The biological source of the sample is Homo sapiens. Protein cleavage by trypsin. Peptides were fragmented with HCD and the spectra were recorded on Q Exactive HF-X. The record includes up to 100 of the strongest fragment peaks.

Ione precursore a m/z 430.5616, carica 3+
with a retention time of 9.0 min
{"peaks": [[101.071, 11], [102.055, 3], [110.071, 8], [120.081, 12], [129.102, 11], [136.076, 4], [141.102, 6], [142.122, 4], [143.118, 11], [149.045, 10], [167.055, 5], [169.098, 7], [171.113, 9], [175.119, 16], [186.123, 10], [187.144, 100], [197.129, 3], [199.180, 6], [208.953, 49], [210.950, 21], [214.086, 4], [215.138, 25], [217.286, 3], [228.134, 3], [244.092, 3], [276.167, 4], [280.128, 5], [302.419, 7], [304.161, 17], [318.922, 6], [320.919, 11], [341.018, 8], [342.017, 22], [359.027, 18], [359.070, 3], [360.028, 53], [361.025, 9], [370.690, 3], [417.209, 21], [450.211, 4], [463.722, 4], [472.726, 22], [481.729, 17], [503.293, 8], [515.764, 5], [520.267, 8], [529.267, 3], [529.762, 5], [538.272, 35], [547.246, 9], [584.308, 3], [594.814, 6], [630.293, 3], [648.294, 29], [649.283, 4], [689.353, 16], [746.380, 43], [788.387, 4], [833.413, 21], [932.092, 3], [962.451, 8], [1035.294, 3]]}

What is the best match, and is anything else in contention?
* TLIEK[Carbamidomethyl]TNEER (confidence 90%)

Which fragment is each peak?
y1 (175.119), y2 (304.161), y4 (547.246), y5 (648.294), y6 (833.413), y6^2 (417.209), y7 (962.451), y7^2 (481.729), y8^2 (538.272), y9^2 (594.814), b2 (215.138), y7-H2O^2 (472.726), y8-H2O^2 (529.267), y8-NH3^2 (529.762), b2-H2O (197.129), a2 (187.144), internal NE (244.092), imm(E) (102.055)

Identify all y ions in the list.
y1, y2, y4, y5, y6, y7, y8 and y9.

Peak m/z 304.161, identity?
For m/z 304.161, the assignment is y2: the last 2 residues (ER), charge 1+.